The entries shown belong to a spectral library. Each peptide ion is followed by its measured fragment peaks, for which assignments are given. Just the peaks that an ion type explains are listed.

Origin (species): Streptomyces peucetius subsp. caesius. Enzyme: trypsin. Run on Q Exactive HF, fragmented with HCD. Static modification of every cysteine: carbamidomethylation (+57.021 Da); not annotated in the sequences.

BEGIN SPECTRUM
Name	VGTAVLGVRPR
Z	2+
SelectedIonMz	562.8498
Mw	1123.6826
86.097, 100 [imm L/I]
112.087, 13 [imm R-NH3]
129.103, 74 [a2+]
157.098, 15 [b2+]
173.092, 24 [int. TA]
175.120, 44 [y1+]
240.135, 18 [b3-H2O+]
258.145, 25 [b3+]
272.173, 33 [y2+]
301.188, 14 [a4+]
311.171, 31 [b4-H2O+]
329.184, 31 [b4+]
349.228, 12 [y6++]
398.760, 11 [y7++]
410.242, 14 [b5-H2O+]
434.282, 13 [y8++]
484.805, 31 [y9++]
513.318, 38 [y10++]
541.341, 12 [b6+]
553.845, 18 [p-H2O++]
567.338, 39 [y5-NH3+]
584.366, 34 [y5+]
680.420, 44 [y6-NH3+]
697.448, 48 [y6+]
779.490, 14 [y7-NH3+]
796.515, 17 [y7+]
850.524, 12 [y8-NH3+]
968.596, 11 [y9+]
END SPECTRUM
Posterior probability: 99%

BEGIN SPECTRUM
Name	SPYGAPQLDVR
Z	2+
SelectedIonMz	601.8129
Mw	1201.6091
84.045, 7 [imm Q-NH3]
86.097, 39 [imm L/I]
101.072, 7 [imm Q]
112.087, 6 [imm R-NH3]
129.066, 3 [int. GA]
136.076, 29 [imm Y]
157.097, 14 [a2+]
158.092, 9 [y1-NH3+]
175.119, 47 [y1+]
185.092, 10 [b2+]
215.103, 3 [int. DV]
221.093, 3 [int. YG]
226.119, 4 [int. PQ]
257.161, 6 [y2-NH3+]
274.187, 100 [y2+]
318.145, 4 [int. PYG]
328.188, 8 [int. LDV]
330.146, 6 [b3-H2O+]
454.231, 4 [int. PQLD]
727.410, 28 [y6+]
798.449, 4 [y7+]
855.471, 16 [y8+]
1018.535, 10 [y9+]
END SPECTRUM
Posterior probability: 98%

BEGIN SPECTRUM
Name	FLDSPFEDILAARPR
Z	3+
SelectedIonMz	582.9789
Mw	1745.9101
157.097, 5 [int. SP-CO]
175.119, 18 [y1+]
185.091, 6 [int. SP]
201.123, 5 [int. LD-CO]
203.066, 5 [int. DS]
217.134, 15 [int. PF-CO]
229.118, 5 [int. LD]
233.165, 100 [a2+]
245.128, 10 [int. PF]
261.159, 17 [b2+]
272.172, 17 [y2+]
342.218, 4 [y6++]
374.171, 5 [int. PFE]
376.186, 9 [b3+]
392.144, 5 [int. FED]
398.762, 42 [y7++]
456.276, 6 [y8++]
482.282, 4 [y4-NH3+]
489.198, 17 [int. PFED]
499.309, 6 [y4+]
520.798, 7 [y9++]
553.319, 12 [y5-NH3+]
570.346, 9 [y5+]
594.329, 12 [y10++]
634.343, 6 [y11-NH3++]
642.857, 58 [y11++]
666.402, 9 [y6-NH3+]
677.367, 4 [y12-H2O++]
677.869, 5 [y12-NH3++]
683.422, 9 [y6+]
686.374, 68 [y12++]
734.877, 7 [y13-H2O++]
735.375, 12 [y13-NH3++]
743.887, 44 [y13++]
796.510, 7 [y7+]
800.431, 12 [y14++]
894.518, 9 [y8-NH3+]
911.529, 7 [y8+]
1023.559, 6 [y9-NH3+]
1040.579, 6 [y9+]
1170.617, 5 [y10-NH3+]
END SPECTRUM
Posterior probability: 99%

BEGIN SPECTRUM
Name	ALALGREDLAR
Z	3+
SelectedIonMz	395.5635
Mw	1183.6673
84.045, 5 [imm E-H2O]
86.097, 94 [imm L/I]
112.087, 5 [imm R-NH3]
143.118, 16 [int. LG-CO]
157.134, 100 [a2+]
158.093, 9 [y1-NH3+]
171.114, 4 [int. LG]
175.119, 38 [y1+]
185.128, 29 [b2+]
246.155, 5 [y2+]
359.241, 22 [y3+]
408.719, 12 [y7++]
465.262, 13 [y8++]
500.780, 89 [y9++]
557.323, 8 [y10++]
603.314, 6 [y5+]
798.446, 4 [a8+]
799.408, 13 [y7-NH3+]
826.440, 5 [b8+]
END SPECTRUM
Posterior probability: 99%